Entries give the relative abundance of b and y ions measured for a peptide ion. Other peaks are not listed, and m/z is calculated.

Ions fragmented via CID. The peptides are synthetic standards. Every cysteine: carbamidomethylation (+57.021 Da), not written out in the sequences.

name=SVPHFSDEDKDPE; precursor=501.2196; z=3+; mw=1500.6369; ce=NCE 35
[148.060, 1] y1; [187.108, 58] b2; [211.113, 1] b4^2+; [244.621, 1] y4^2+; [245.113, 12] y2
[284.160, 1] b3; [284.648, 1] b5^2+; [302.135, 1] y5^2+; [328.164, 1] b6^2+; [360.140, 2] y3
[366.656, 2] y6^2+; [385.677, 4] b7^2+; [421.219, 1] b4; [424.169, 4] y7^2+; [450.198, 9] b8^2+
[467.685, 2] y8^2+; [488.235, 7] y4; [507.712, 1] b9^2+; [541.220, 2] y9^2+; [568.288, 7] b5
[571.759, 1] b10^2+; [603.262, 13] y5; [609.749, 1] y10^2+; [629.273, 13] b11^2+; [655.320, 1] b6
[658.276, 1000] y11^2+; [677.799, 6] b12^2+; [707.810, 1] y12^2+; [732.305, 5] y6; [770.347, 3] b7
[847.332, 2] y7; [899.389, 1] b8; [934.364, 1] y8; [1014.416, 1] b9; [1081.432, 1] y9
[1142.511, 1] b10
//

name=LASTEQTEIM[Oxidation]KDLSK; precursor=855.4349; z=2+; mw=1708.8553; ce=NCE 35
[272.160, 25] b3; [347.229, 208] y3; [373.208, 17] b4; [425.739, 17] y7^2+; [462.256, 234] y4
[490.260, 15] y8^2+; [502.251, 81] b5; [590.351, 228] y5; [604.813, 74] y10^2+; [630.309, 70] b6
[669.334, 149] y11^2+; [682.324, 171] b12^2+; [719.858, 356] y12^2+; [731.357, 496] b7; [737.386, 370] y6
[763.374, 1000] y13^2+; [782.382, 151] b14^2+; [798.893, 255] y14^2+; [850.470, 2] y7; [860.400, 66] b8
[973.484, 120] b9; [979.513, 283] y8; [1080.561, 565] y9; [1120.519, 50] b10; [1208.619, 323] y10
[1248.614, 76] b11; [1337.662, 218] y11; [1363.641, 367] b12; [1438.709, 54] y12; [1476.725, 372] b13
[1525.741, 53] y13; [1563.757, 166] b14
//

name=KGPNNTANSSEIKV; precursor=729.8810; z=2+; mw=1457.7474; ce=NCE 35
[246.181, 134] y2; [283.176, 5] b3; [342.177, 11] b7^2+; [359.265, 138] y3; [397.219, 14] b4
[399.199, 10] b8^2+; [424.230, 40] y8^2+; [442.715, 39] b9^2+; [486.231, 20] b10^2+; [488.308, 32] y4
[511.262, 27] b5; [550.752, 61] b11^2+; [575.340, 48] y5; [588.796, 10] y11^2+; [607.294, 52] b12^2+
[612.310, 191] b6; [637.323, 128] y12^2+; [662.372, 158] y6; [665.833, 225] y13^2+; [671.341, 415] b13^2+
[683.347, 79] b7; [776.415, 54] y7; [797.390, 69] b8; [847.452, 60] y8; [884.422, 79] b9
[948.500, 43] y9; [971.454, 65] b10; [1062.543, 31] y10; [1100.497, 642] b11; [1176.585, 10] y11
[1213.581, 1000] b12; [1273.638, 17] y12; [1330.660, 130] y13; [1341.676, 4] b13
//

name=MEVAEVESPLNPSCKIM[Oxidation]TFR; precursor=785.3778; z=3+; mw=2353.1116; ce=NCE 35
[261.090, 116] b2; [322.187, 5] y2; [342.181, 12] y5^2+; [360.159, 115] b3; [406.228, 4] y6^2+
[423.235, 7] y3; [431.196, 55] b4; [486.244, 7] y7^2+; [529.760, 15] y8^2+; [560.238, 101] b5
[570.270, 20] y4; [578.286, 192] y9^2+; [635.308, 66] y10^2+; [659.307, 159] b6; [683.354, 16] y5
[691.850, 28] y11^2+; [740.376, 318] y12^2+; [788.349, 1] b7; [811.449, 3] y6; [836.389, 2] b15^2+
[848.413, 1000] y14^2+; [875.382, 59] b8; [897.948, 708] y15^2+; [962.469, 593] y16^2+; [966.449, 24] b17^2+
[971.480, 9] y7; [972.434, 4] b9; [997.987, 903] y17^2+; [1047.522, 903] y18^2+; [1058.512, 4] y8
[1085.518, 15] b10; [1090.507, 2] b19^2+; [1112.043, 127] y19^2+; [1155.565, 53] y9; [1199.561, 42] b11
[1269.608, 10] y10; [1382.692, 2] y11; [1383.646, 3] b13; [1479.745, 1] y12; [1543.677, 1] b14
//

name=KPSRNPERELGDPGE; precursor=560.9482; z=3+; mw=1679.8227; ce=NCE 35
[205.082, 11] y2; [226.155, 2] b2; [235.148, 1] b4^2+; [292.169, 2] b5^2+; [302.135, 199] y3
[313.187, 1] b3; [340.696, 1] b6^2+; [405.217, 4] b7^2+; [417.162, 4] y4; [436.709, 1] y8^2+
[469.288, 2] b4; [483.267, 2] b8^2+; [547.789, 5] b9^2+; [549.757, 13] y10^2+; [583.331, 2] b5
[587.267, 4] y6; [604.331, 7] b10^2+; [606.778, 1] y11^2+; [632.841, 16] b11^2+; [680.384, 1] b6
[684.829, 1] y12^2+; [690.355, 1000] b12^2+; [716.310, 2] y7; [728.345, 17] y13^2+; [738.881, 23] b13^2+
[767.392, 175] b14^2+; [776.871, 242] y14^2+; [809.426, 1] b7; [872.411, 3] y8; [965.528, 1] b8
[1001.453, 1] y9; [1098.506, 1] y10; [1212.549, 1] y11; [1264.676, 1] b11
//

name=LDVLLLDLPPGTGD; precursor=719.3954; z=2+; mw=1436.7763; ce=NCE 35
[229.118, 3] b2; [292.114, 2] y3; [328.187, 34] b3; [349.135, 2] y4; [441.271, 84] b4
[446.188, 23] y5; [543.241, 1000] y6; [554.355, 339] b5; [656.325, 133] y7; [667.439, 438] b6
[771.352, 488] y8; [782.466, 182] b7; [884.436, 577] y9; [895.550, 949] b8; [992.603, 21] b9
[997.520, 58] y10; [1089.655, 3] b10; [1110.604, 18] y11; [1146.677, 5] b11; [1209.672, 1] y12
[1247.725, 20] b12; [1304.746, 2] b13; [1324.699, 1] y13
//

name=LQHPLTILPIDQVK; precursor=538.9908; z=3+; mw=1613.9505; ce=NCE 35
[187.624, 2] y3^2+; [238.634, 1] b4^2+; [242.150, 7] b2; [245.137, 1] y4^2+; [246.181, 1] y2
[295.176, 3] b5^2+; [301.679, 1] y5^2+; [350.205, 622] y6^2+; [374.240, 5] y3; [379.209, 13] b3
[458.784, 1000] b8^2+; [463.289, 7] y8^2+; [476.262, 1] b4; [489.267, 34] y4; [507.311, 31] b9^2+
[513.813, 8] y9^2+; [563.853, 11] b10^2+; [589.346, 10] b5; [602.351, 38] y5; [618.882, 8] y11^2+
[621.366, 5] b11^2+; [685.396, 5] b12^2+; [687.411, 10] y12^2+; [690.393, 25] b6; [699.404, 905] y6
[734.930, 17] b13^2+; [751.440, 2] y13^2+; [803.477, 210] b7; [812.488, 38] y7; [916.561, 192] b8
[925.572, 3] y8; [1013.614, 1] b9; [1026.619, 2] y9; [1126.698, 1] b10; [1139.703, 1] y10
[1241.725, 1] b11
//

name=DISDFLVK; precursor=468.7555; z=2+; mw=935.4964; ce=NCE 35
[147.113, 24] y1; [229.118, 255] b2; [246.181, 18] y2; [311.184, 1] y5^2+; [316.150, 26] b3
[354.700, 2] y6^2+; [359.265, 9] y3; [411.242, 16] y7^2+; [431.177, 6] b4; [506.334, 14] y4
[578.246, 5] b5; [621.361, 64] y5; [691.330, 19] b6; [708.393, 1000] y6; [790.398, 65] b7
//

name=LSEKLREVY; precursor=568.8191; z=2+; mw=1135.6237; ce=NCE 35
[182.081, 75] y1; [201.123, 69] b2; [281.150, 47] y2; [286.176, 17] b5^2+; [330.166, 27] b3
[340.192, 4] y5^2+; [364.227, 2] b6^2+; [404.240, 162] y6^2+; [410.192, 17] y3; [428.748, 190] b7^2+
[458.261, 42] b4; [468.761, 185] y7^2+; [478.282, 1000] b8^2+; [512.277, 616] y8^2+; [566.293, 1] y4
[571.345, 19] b5; [679.377, 558] y5; [727.446, 82] b6; [807.472, 294] y6; [856.489, 87] b7
[936.515, 172] y7; [955.557, 110] b8; [1023.547, 50] y8
//

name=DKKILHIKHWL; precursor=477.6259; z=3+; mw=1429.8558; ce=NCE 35
[228.124, 22] y3^2+; [243.158, 29] b4^2+; [244.129, 192] b2; [292.171, 38] y4^2+; [299.700, 16] b5^2+
[318.181, 95] y2; [348.713, 62] y5^2+; [368.229, 121] b6^2+; [372.224, 43] b3; [417.243, 133] y6^2+
[424.771, 347] b7^2+; [455.240, 136] y3; [473.785, 5] y7^2+; [485.308, 31] b4; [488.819, 32] b8^2+
[530.327, 305] y8^2+; [557.348, 130] b9^2+; [583.335, 102] y4; [594.374, 1000] y9^2+; [598.392, 60] b5
[650.388, 657] b10^2+; [658.422, 87] y10^2+; [696.419, 95] y5; [735.451, 45] b6; [833.478, 18] y6
[848.535, 17] b7; [946.562, 11] y7; [976.630, 14] b8; [1059.646, 2] y8
//

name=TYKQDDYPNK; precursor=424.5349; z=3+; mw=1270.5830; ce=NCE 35
[131.081, 1] y2^2+; [147.113, 11] y1; [179.608, 27] y3^2+; [197.110, 1] b3^2+; [261.140, 45] y4^2+
[261.156, 45] y2; [265.118, 105] b2; [318.653, 56] y5^2+; [358.208, 517] y3; [376.167, 190] y6^2+
[393.213, 22] b3; [440.196, 22] y7^2+; [457.698, 80] b7^2+; [504.243, 1000] y8^2+; [506.225, 11] b8^2+
[521.272, 206] y4; [563.246, 26] b9^2+; [636.299, 69] y5; [751.326, 127] y6; [879.384, 19] y7
[914.389, 15] b7
//